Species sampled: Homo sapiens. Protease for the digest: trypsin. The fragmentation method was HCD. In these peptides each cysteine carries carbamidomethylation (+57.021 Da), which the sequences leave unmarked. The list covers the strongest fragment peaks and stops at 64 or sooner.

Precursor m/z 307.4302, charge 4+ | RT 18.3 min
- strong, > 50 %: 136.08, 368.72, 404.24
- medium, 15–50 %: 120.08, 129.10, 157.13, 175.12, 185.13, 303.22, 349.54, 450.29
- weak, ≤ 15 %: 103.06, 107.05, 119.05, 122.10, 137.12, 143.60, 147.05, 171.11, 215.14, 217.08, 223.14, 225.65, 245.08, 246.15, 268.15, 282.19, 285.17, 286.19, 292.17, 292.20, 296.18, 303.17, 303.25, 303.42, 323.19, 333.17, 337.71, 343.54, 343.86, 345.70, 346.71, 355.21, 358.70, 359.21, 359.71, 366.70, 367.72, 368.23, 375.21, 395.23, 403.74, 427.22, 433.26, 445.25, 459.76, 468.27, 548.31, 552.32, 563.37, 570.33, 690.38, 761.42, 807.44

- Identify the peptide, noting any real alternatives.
  YKKDELFKR - secure

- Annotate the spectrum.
  Imm-Y	136.08
Imm-F	120.08
y1+	175.12
y2+	303.22
y3+	450.29
precursor-NH3++++	303.17
y8+++	355.21
y7++	468.27
precursor-NH3++++ M+1	303.42
y5-H2O++	337.71
y4+	563.37
y6+	807.44
y2-NH3+	286.19
y4++	282.19
y7-NH3++	459.76
y3++	225.65
y5++	346.71
int DE	245.08
int DE-CO	217.08
b4++	268.15
y2-NH3++	143.60
y3-NH3+	433.26
b2+	292.17

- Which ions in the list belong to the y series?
  y1, y2, y3, y4, y5, y6, y7 and y8.

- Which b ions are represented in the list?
  b2 and b4.

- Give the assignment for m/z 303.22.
  Peak at m/z 303.22, assigned y2+: the last 2 residues (KR), charge 1+.